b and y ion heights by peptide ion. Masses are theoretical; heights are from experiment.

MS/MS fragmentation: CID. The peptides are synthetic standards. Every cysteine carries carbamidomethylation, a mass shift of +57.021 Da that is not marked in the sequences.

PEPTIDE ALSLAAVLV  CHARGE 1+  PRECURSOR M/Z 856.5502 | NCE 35
<peaks>
272.160(14) [b3+]
330.239(70) [y3+]
385.245(16) [b4+]
401.276(396) [y4+]
456.282(109) [b5+]
472.313(155) [y5+]
527.319(1665) [b6+]
585.397(319) [y6+]
626.387(8857) [b7+]
672.429(145) [y7+]
739.471(9999) [b8+]
785.513(28) [y8+]
</peaks>

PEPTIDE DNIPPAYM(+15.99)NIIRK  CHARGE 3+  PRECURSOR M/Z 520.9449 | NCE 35
<peaks>
147.113(18) [y1+]
152.111(11) [y2++]
230.077(1553) [b2+]
265.195(16) [y4++]
303.214(47) [y2+]
322.216(98) [y5++]
343.161(1099) [b3+]
416.298(180) [y3+]
440.214(178) [b4+]
477.266(370) [y7++]
512.784(1883) [y8++]
529.382(137) [y4+]
537.267(121) [b5+]
561.310(1113) [y9++]
608.304(136) [b6+]
609.837(9999) [y10++]
643.425(186) [y5+]
666.379(1794) [y11++]
707.861(104) [b12++]
723.400(117) [y12++]
771.367(73) [b7+]
790.460(74) [y6+]
918.403(7) [b8+]
953.524(35) [y7+]
1024.561(15) [y8+]
1145.530(10) [b10+]
</peaks>

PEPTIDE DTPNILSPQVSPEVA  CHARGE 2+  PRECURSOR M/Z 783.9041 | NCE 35
<peaks>
314.135(181) [b3+]
318.166(55) [y3+]
415.219(819) [y4+]
428.178(360) [b4+]
502.251(2085) [y5+]
541.262(1561) [b5+]
601.319(315) [y6+]
654.346(6010) [b6+]
729.378(612) [y7+]
741.378(5351) [b7+]
826.430(8070) [y8+]
913.463(9999) [y9+]
966.489(357) [b9+]
1026.547(2064) [y10+]
1065.557(4072) [b10+]
1139.631(227) [y11+]
1152.589(1412) [b11+]
1249.642(118) [b12+]
1253.674(1328) [y12+]
1350.726(46) [y13+]
1378.685(219) [b13+]
1451.774(7) [y14+]
</peaks>

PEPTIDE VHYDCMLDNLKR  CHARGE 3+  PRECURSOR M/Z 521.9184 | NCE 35
<peaks>
152.111(1) [y2++]
175.119(187) [y1+]
200.603(31) [b3++]
208.653(15) [y3++]
237.135(1610) [b2+]
258.116(28) [b4++]
265.674(280) [y4++]
303.214(186) [y2+]
323.188(104) [y5++]
338.131(51) [b5++]
379.730(204) [y6++]
400.198(366) [b3+]
416.298(234) [y3+]
445.250(69) [y7++]
460.194(67) [b7++]
525.265(307) [y8++]
530.341(448) [y4+]
574.729(94) [b9++]
582.779(938) [y9++]
631.271(86) [b10++]
645.368(1159) [y5+]
664.310(9999) [y10++]
675.255(494) [b5+]
695.318(95) [b11++]
732.840(300) [y11++]
758.452(561) [y6+]
806.296(480) [b6+]
889.492(129) [y7+]
919.380(79) [b7+]
1034.407(133) [b8+]
1049.523(52) [y8+]
1148.450(27) [b9+]
1164.550(13) [y9+]
1261.534(28) [b10+]
1327.613(5) [y10+]
</peaks>

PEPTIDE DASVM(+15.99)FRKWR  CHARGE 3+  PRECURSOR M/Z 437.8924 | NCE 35
<peaks>
175.119(336) [y1+]
181.103(4) [y2++]
187.071(1275) [b2+]
245.150(74) [y3++]
274.103(222) [b3+]
323.201(166) [y4++]
361.198(230) [y2+]
373.172(113) [b4+]
396.735(424) [y5++]
412.192(1017) [b7++]
470.253(927) [y6++]
476.239(89) [b8++]
489.293(157) [y3+]
519.787(3575) [y7++]
520.207(3575) [b5+]
563.303(9999) [y8++]
569.279(210) [b9++]
598.821(294) [y9++]
645.394(54) [y4+]
667.276(4) [b6+]
792.463(2) [y5+]
823.377(18) [b7+]
939.498(5) [y6+]
951.472(15) [b8+]
1038.567(1) [y7+]
</peaks>

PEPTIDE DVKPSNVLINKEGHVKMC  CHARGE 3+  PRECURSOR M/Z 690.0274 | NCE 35
<peaks>
215.103(39) [b2+]
219.596(3) [y3++]
264.145(5) [b5++]
269.130(7) [y4++]
310.089(250) [y2+]
321.166(5) [b6++]
337.659(35) [y5++]
343.198(54) [b3+]
366.170(34) [y6++]
427.243(33) [b8++]
430.691(60) [y7++]
438.184(328) [y3+]
440.250(80) [b4+]
483.785(48) [b9++]
494.739(107) [y8++]
527.282(72) [b5+]
537.252(201) [y4+]
551.760(193) [y9++]
608.302(131) [y10++]
641.325(175) [b6+]
664.844(309) [y11++]
669.375(273) [b12++]
674.311(293) [y5+]
714.379(174) [y12++]
731.333(338) [y6+]
740.394(240) [b7+]
766.415(415) [b14++]
771.400(153) [y13++]
814.916(387) [y14++]
815.949(520) [b15++]
853.478(183) [b8+]
860.375(362) [y7+]
863.442(9999) [y15++]
879.997(693) [b16++]
927.490(768) [y16++]
945.517(323) [b17++]
966.562(103) [b9+]
977.024(19) [y17++]
988.470(132) [y8+]
1080.605(47) [b10+]
1102.513(221) [y9+]
1208.700(25) [b11+]
1215.597(97) [y10+]
1328.681(40) [y11+]
1337.742(8) [b12+]
1394.764(3) [b13+]
1531.823(6) [b14+]
</peaks>